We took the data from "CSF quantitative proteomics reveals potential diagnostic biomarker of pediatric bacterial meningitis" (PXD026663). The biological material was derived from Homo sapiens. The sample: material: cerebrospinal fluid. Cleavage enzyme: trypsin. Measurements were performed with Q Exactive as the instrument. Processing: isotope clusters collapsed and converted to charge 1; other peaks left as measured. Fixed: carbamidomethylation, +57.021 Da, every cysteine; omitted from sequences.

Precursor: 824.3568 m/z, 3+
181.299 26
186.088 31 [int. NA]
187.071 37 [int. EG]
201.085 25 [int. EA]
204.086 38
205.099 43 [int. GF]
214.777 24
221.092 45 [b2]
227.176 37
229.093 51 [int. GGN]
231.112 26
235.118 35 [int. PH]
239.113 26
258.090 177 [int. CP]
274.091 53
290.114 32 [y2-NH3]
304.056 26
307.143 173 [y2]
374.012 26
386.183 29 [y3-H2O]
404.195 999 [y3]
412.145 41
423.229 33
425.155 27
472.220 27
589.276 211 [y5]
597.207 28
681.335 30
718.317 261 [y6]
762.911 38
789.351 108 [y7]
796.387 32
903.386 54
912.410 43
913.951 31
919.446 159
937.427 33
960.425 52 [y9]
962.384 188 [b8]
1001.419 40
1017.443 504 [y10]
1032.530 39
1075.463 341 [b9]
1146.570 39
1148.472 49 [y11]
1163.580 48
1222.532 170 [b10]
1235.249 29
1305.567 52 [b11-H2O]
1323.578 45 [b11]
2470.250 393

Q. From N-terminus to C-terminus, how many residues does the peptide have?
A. The peptide has 22 residues.

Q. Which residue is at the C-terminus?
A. K (lysine).

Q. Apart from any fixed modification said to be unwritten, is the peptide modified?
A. No, none.

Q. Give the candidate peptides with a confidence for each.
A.
  YGFCPHEALFTMGGNAEGQPCK	near certain, 99%

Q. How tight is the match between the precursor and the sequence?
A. The expected m/z is 824.3574, making the error -0.7 ppm.

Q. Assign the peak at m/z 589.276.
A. The peak at m/z 589.276 is the ion y5, which here means the last 5 residues (GQPCK), charge 1+.

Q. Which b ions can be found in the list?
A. b2, b8, b9, b10 and b11.